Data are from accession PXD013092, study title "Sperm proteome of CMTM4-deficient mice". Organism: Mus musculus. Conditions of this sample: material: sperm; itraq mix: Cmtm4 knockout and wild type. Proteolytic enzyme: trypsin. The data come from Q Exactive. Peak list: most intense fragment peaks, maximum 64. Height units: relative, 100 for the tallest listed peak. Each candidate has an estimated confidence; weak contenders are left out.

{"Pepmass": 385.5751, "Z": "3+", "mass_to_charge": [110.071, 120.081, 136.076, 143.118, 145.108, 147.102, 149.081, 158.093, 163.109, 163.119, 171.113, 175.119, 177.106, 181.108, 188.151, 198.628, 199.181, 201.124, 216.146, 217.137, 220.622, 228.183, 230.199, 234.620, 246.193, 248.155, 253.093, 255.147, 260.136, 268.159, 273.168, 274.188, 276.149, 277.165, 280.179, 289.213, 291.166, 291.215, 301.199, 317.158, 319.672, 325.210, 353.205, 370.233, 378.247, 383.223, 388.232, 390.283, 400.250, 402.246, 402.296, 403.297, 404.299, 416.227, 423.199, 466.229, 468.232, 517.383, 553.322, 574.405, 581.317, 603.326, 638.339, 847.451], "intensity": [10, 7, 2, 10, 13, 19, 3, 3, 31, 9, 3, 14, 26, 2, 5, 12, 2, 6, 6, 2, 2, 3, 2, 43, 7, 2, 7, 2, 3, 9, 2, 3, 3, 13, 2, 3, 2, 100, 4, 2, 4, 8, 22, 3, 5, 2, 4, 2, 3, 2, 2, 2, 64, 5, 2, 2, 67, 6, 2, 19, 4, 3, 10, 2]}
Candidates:
#1 [iTRAQ4plex]-AHDIGLLK[iTRAQ4plex] (99%)
Modified residues: an iTRAQ 4-plex tag on the N-terminus and an iTRAQ 4-plex tag on K8 | Molecular formula: C47[13C]6H91N13[15N]2O13 | Theoretical neutral mass: 1153.7063 Da | Matched intensity: 68% | Cleavages seen: 7 of 7 | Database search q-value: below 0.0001 | From protein: Probable threonine protease PRSS50 (Prss50, Q8BLH5)
Fragment assignments: 110.071 [Imm-H]; 143.118 [IG-CO internal]; 145.108 [intact tag]; 171.113 [IG internal]; 177.106 [b2++]; 188.151 [a1]; 216.146 [b1]; 234.620 [b3++]; 253.093 [HD internal]; 274.188 [y1-NH3]; 291.215 [y1]; 319.672 [b5++]; 325.210 [a2]; 353.205 [b2]; 404.299 [y2]; 423.199 [HDIG internal]; 468.232 [b3]; 517.383 [y3]; 553.322 [a4]; 574.405 [y4]; 581.317 [b4]; 638.339 [b5]